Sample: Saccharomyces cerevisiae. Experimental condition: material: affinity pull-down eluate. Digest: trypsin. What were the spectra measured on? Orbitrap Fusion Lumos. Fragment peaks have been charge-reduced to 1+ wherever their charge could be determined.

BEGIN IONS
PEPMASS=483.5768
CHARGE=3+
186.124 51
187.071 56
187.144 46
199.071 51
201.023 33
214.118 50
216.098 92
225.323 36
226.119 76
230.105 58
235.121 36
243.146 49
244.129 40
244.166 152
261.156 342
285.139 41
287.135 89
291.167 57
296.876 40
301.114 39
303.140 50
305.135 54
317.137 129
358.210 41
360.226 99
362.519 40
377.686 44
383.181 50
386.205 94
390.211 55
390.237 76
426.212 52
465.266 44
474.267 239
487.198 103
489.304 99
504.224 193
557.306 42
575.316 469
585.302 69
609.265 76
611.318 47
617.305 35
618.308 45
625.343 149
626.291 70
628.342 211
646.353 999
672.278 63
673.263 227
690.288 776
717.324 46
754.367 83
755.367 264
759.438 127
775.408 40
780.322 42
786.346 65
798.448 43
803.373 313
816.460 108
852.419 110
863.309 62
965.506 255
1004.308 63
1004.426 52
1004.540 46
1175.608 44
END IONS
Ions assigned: y2 261.16; y3 360.23; y4 474.27; y5 575.32; y6 646.35; y7 759.44; y8 816.46; b2 243.15; b4 504.22; b5++ 317.14; b6 690.29; b7 803.37; y2-NH3 244.13; y5-H2O 557.31; y6-H2O 628.34; y8-H2O 798.45; b2-NH3 226.12; b4-NH3 487.20; b6-CH4SO 626.29; b6-H2O 672.28; b6-NH3 673.26; b7-NH3 786.35; internal NV-CO 186.12; internal EG 187.07; internal NV 214.12; internal TN 216.10; internal ATN 287.14; internal NEG 301.11; internal ATNV 386.21
Sequence: KNM(ox)NEGLATNVNK
Match probability: 0.99
Mass error: -0.2 ppm; Intensity explained: 66%; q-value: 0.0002; Protein match: Nucleoporin NIC96 (NIC96, P34077); Taxon: Saccharomyces cerevisiae; Order not fixed by the main ion series: K1-N2, M3-N4, N12-K13